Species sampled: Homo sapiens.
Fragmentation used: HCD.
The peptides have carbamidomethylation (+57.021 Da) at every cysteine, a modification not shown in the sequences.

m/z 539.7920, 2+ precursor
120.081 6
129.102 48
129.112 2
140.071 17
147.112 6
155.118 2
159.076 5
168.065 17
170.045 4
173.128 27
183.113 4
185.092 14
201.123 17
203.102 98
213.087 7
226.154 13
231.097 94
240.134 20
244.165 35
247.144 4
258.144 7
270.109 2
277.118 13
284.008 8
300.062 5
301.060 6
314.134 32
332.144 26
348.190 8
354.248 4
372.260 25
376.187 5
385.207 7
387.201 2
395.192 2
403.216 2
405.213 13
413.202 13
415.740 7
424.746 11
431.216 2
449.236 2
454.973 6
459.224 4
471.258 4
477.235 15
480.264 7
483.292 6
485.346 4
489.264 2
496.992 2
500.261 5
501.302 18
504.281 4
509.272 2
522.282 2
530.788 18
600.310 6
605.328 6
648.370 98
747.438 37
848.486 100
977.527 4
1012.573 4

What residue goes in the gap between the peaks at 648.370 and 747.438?
Taking the difference yields 99.068, in agreement with valine (V), residue mass 99.068.

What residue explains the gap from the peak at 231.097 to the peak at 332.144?
Difference 101.047, in line with threonine (T) (residue mass 101.048).

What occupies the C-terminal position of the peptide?
The residue is lysine (K).

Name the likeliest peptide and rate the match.
TETVFEKPK
Probability: 0.99
Could also be: none in contention

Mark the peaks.
120.081 (imm. F), 129.102 (y1-H2O+), 147.112 (y1+), 173.128 (TV-CO internal), 183.113 (TV-H2O internal), 201.123 (TV internal), 203.102 (a2+), 213.087 (b2-H2O+), 226.154 (y2-H2O+), 231.097 (b2+), 240.134 (EK-H2O internal), 244.165 (y2+), 247.144 (VF internal), 258.144 (EK internal), 277.118 (FE internal), 314.134 (b3-H2O+), 332.144 (b3+), 348.190 (TVF internal), 354.248 (y3-H2O+), 372.260 (y3+), 376.187 (VFE internal), 387.201 (FEK-H2O internal), 403.216 (a4+), 405.213 (FEK internal), 413.202 (b4-H2O+), 415.740 (y7-H2O++), 424.746 (y7++), 431.216 (b4+), 477.235 (ETVF internal), 480.264 (y8-H2O++), 483.292 (y4-H2O+), 489.264 (y8++), 501.302 (y4+), 504.281 (VFEK internal), 530.788 (p-H2O++), 648.370 (y5+), 747.438 (y6+), 848.486 (y7+), 977.527 (y8+)